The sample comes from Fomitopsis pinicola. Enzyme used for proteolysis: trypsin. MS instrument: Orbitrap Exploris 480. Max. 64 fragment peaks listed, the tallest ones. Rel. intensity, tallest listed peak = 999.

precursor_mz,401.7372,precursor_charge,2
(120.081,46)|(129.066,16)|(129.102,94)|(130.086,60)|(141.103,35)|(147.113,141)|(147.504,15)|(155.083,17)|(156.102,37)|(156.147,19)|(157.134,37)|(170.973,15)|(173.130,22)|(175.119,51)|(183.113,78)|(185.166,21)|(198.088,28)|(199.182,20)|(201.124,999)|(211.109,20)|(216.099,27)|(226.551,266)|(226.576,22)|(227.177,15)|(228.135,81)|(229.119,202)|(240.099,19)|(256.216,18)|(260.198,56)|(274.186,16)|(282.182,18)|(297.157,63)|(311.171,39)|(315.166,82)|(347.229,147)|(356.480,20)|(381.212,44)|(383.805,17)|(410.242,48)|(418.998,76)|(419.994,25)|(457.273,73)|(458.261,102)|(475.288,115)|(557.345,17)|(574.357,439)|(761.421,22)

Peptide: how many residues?
Peptide length = 7 residues.

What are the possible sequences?
DLVQSIK
Confidence in the match: 98%

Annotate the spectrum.
y1 at 147.11, y2 at 260.20, y3 at 347.23, y4 at 475.29, y5 at 574.36, b2 at 229.12, y1-H2O at 129.10, y1-NH3 at 130.09, y4-H2O at 457.27, y4-NH3 at 458.26, b2-H2O at 211.11, a2 at 201.12, internal QS-H2O at 198.09, internal QS at 216.10, internal VQ at 228.14, internal VQS-H2O at 297.16, internal VQS at 315.17

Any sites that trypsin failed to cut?
Count: 0.

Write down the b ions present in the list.
b2.